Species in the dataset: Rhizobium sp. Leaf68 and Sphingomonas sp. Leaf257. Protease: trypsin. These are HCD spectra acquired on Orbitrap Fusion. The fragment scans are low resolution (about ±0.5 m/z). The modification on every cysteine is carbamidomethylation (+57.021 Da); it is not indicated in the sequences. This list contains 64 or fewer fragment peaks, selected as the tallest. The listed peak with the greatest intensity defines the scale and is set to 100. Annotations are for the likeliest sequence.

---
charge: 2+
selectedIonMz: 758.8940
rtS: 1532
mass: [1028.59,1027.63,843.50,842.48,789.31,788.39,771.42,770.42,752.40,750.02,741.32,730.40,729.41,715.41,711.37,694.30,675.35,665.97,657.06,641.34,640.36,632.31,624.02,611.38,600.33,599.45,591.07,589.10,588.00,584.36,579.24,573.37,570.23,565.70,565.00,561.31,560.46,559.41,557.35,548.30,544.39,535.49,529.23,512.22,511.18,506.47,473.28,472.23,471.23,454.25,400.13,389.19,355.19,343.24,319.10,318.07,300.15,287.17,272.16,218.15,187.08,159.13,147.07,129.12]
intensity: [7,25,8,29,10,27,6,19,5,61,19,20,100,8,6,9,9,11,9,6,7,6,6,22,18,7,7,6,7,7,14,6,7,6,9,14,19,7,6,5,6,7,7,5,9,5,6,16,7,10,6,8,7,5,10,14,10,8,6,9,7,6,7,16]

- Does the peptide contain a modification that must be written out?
  No, none.

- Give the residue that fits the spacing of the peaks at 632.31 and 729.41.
  A difference of 97.10 is observed; it matches proline (P), residue mass 97.05.

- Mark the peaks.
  {"y1+ +K": 147.07, "y2+ +A": 218.15, "y6+": 561.31, "y7+ +A": 632.31, "y8+ +P": 729.41, "y9+ +I": 842.48, "y11+ +GK": 1027.63, "y12++ +T": 565.00, "y14++ +MA": 665.97, "y15++ +G": 694.30, "b2+ +EG": 187.08, "b3+ +M": 318.07, "b4+ +A": 389.19, "b7+ +TGK": 675.35, "b8+ +I": 788.39, "y1-H2O+": 129.12, "y8-H2O+": 711.37, "y14-H2O++": 657.06, "b3-H2O+": 300.15, "b5-H2O+": 472.23, "b6-H2O+": 529.23, "b8-H2O+": 770.42, "a2+": 159.13, "parent-H2O++": 750.02, "b5-H2O+ M+1": 473.28, "y8+ M+1": 730.40, "b8+ M+1": 789.31, "y9+ M+1": 843.50, "y11+ M+1": 1028.59}

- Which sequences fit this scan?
  EGMATGKIPAGNATAK
Chance of being right: 0.99

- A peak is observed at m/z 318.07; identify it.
  The peak at m/z 318.07 belongs to b3+, i.e. the first 3 residues (EGM), charge 1+.